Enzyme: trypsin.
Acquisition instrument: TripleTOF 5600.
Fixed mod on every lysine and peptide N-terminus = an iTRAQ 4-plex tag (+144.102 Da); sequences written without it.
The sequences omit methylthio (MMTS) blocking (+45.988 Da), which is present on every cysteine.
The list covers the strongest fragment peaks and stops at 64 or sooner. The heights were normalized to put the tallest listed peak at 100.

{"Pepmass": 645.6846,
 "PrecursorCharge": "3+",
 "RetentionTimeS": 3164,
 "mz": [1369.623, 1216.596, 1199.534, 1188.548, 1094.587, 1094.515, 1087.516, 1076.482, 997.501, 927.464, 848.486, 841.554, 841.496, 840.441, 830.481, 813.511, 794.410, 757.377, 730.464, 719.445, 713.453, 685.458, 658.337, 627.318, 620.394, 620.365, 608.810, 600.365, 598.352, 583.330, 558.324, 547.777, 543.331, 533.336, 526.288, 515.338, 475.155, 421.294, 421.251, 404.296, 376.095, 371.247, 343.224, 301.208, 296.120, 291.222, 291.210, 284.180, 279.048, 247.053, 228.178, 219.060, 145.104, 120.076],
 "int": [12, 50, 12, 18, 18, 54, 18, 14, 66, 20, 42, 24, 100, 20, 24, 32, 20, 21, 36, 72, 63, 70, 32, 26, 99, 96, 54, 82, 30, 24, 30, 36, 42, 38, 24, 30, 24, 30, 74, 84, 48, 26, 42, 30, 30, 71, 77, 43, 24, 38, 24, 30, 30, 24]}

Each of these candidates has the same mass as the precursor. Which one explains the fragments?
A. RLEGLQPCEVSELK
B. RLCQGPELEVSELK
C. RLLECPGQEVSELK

Answer: A, RLEGLQPCEVSELK.

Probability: 0.99
Peak assignments: 841.496 is b6 | 620.365 is y4 | 404.296 is y2 | 600.365 is b4 | 291.210 is y1 | 421.251 is b6²⁺ | 719.445 is y5 | 997.501 is y7 | 713.453 is b5 | 608.810 is b9²⁺ | 1094.515 is y8 | 1216.596 is b9 | 543.331 is b3 | 848.486 is y6 | 533.336 is y3 | 547.777 is y8²⁺ | 658.337 is b10²⁺ | 301.208 is b1 | 515.338 is a3 | 583.330 is b4-NH3 | 830.481 is y6-H2O | 279.048 is internal CE | 757.377 is b12-H2O²⁺